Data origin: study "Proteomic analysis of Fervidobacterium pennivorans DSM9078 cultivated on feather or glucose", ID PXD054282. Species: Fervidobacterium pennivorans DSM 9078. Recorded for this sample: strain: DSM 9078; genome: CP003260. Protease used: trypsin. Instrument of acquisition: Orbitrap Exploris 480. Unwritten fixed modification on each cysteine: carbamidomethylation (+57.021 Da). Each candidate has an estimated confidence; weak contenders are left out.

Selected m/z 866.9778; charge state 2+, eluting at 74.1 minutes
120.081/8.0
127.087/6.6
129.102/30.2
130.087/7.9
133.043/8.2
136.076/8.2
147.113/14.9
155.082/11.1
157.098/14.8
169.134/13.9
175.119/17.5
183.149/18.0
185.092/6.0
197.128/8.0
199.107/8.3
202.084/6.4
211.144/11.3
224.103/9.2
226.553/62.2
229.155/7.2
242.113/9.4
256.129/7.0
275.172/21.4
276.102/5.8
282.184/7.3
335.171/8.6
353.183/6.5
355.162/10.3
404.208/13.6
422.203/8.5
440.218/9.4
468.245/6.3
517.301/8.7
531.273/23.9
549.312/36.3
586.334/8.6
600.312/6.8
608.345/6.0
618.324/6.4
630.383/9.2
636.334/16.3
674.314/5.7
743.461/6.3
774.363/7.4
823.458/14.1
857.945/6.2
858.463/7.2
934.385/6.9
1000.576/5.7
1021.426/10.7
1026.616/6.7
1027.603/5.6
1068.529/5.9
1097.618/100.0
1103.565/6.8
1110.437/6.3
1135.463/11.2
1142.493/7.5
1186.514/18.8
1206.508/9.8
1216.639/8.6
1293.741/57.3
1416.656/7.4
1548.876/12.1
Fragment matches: {"PG-CO internal": 127.087, "y1-H2O": 129.102, "y1-NH3": 130.087, "y1": 147.113, "PG internal": 155.082, "a2": 157.098, "PV-CO internal": 169.134, "b2": 185.092, "PV internal": 197.128, "PT internal": 199.107, "b3-H2O": 224.103, "b3": 242.113, "GPT internal": 256.129, "y3": 275.172, "PGPT internal": 353.183, "PQE internal": 355.162, "y4": 404.208, "b5-H2O": 422.203, "b5": 440.218, "PQEI internal": 468.245, "y5": 517.301, "y10^2+": 549.312, "b7-H2O": 618.324, "y6": 630.383, "b7": 636.334, "y7": 743.461, "y16^2+": 823.458, "precursor-NH3^2+": 858.463, "y9": 1000.576, "y10": 1097.618, "b11": 1103.565, "b12": 1216.639, "y12": 1293.741, "y15": 1548.876}
Sequence: SPGPTPVPQEILLEGAK
Conf.: very high, 99%
Next best: none close
Modified residues: none | Precursor mass error: +0.2 ppm | Source protein: Serine-pyruvate aminotransferase/archaeal aspartate aminotransferase (Ferpe_0342, H9UAE0) | Neutral mass: 1731.941 Da | Stretches of unproven order: P4-T5, P6-V7, Q9-E10, G15-A16